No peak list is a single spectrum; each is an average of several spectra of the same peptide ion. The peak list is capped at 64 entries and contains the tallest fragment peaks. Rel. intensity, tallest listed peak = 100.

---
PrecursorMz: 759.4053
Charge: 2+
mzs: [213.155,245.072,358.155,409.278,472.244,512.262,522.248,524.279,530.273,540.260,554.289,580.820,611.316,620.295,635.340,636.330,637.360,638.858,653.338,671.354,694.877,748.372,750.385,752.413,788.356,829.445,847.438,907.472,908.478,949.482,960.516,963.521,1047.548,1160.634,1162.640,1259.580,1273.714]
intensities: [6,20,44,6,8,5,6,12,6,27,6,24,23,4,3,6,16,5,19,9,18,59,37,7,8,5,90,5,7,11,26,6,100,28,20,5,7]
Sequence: EDIISIVHGMYIK (99%)
PTMs: none
Calculated monoisotopic mass: 1516.7960 Da
Intensity explained: 85%
Matched peaks: y9 = 1047.548 | y7 = 847.438 | y6 = 748.372 | b3 = 358.155 | precursor-H2O^2 = 750.385 | y10 = 1160.634 | b5-H2O = 540.260 | y8 = 960.516 | y10^2 = 580.820 | y5 = 611.316 | b2 = 245.072 | b6-H2O = 653.338 | y12^2 = 694.877 | y11^2 = 637.360 | y9^2 = 524.279 | b6 = 671.354 | y8-NH3^2 = 472.244 | y11 = 1273.714 | b7-H2O = 752.413 | internal IV = 213.155 | y4 = 554.289 | b8 = 907.472

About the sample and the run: The sample was sourced from Zea mays. The fragmentation method was CID.